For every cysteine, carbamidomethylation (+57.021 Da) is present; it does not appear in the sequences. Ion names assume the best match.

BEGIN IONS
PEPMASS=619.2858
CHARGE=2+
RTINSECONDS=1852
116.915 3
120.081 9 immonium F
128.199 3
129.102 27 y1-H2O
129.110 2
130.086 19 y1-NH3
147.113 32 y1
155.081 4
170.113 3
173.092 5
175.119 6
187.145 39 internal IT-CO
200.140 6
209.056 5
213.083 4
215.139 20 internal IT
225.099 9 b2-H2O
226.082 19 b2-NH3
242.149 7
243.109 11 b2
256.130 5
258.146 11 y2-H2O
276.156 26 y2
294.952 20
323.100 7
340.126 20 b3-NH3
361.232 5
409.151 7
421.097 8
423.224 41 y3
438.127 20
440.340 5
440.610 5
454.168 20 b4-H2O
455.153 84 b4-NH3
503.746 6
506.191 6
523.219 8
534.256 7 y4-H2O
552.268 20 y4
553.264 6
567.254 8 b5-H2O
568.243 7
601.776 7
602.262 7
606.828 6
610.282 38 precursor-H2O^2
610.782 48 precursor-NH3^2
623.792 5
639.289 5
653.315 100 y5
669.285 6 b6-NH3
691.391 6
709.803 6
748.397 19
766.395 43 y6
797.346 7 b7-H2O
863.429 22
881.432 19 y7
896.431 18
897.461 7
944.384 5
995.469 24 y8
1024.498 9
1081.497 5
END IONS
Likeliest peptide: QNNDITEFEK
Confidence in the match: 99%
Molecular formula: C52H80N14O21 | Theoretical neutral mass: 1236.5622 Da | Precursor error: -4.2 ppm | Share of listed intensity explained: 71% | Cleavages seen: 8 of 9 | Species: Homo sapiens | Precursor neutral mass: 1236.557 Da | Residues whose order the peaks leave open: Q1-N2

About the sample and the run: Taxonomy: Homo sapiens. The fragments were produced by HCD.